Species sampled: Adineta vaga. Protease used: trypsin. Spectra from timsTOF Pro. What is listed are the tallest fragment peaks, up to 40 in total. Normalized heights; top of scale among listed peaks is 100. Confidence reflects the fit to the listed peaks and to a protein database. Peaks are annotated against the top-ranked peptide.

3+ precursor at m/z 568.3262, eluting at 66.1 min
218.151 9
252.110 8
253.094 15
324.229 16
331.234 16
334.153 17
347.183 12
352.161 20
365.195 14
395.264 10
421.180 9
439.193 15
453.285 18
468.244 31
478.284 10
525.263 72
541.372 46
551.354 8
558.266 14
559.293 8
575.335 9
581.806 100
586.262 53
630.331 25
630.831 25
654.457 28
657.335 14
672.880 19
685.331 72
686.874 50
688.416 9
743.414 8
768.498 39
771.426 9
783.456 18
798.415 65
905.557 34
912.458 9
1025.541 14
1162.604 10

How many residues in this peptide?
The peptide has 15 residues.

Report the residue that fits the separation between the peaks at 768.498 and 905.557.
A gap of 137.059 fits histidine (H), residue mass 137.059.

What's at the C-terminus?
The residue is lysine (K).

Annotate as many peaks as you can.
218.15	y2+
331.23	y3+
541.37	y5+
654.46	y6+
768.50	y7+
905.56	y8+
453.29	y8++
783.46	y14++
253.09	b2+
352.16	b3+
439.19	b4+
586.26	b5+
685.33	b6+
798.42	b7+
468.24	b8++
525.26	b9++
1162.60	b10+
581.81	b10++
630.33	b11++
686.87	b12++
743.41	b13++
334.15	b3-H2O+
421.18	b4-H2O+
558.27	a5+
657.34	a6+
252.11	internal-HN
324.23	internal-LPI
365.20	internal-IHN
395.26	internal-PIIA
630.83	b11++ 13C

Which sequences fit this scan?
HDVSFVIHNLPIIAK
Assignment confidence: 0.99

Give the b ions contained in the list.
b2, b3, b4, b5, b6, b7, b8, b9, b10, b11, b12 and b13.

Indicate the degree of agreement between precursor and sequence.
Against the calculated m/z of 568.3262, the error is +0.1 ppm.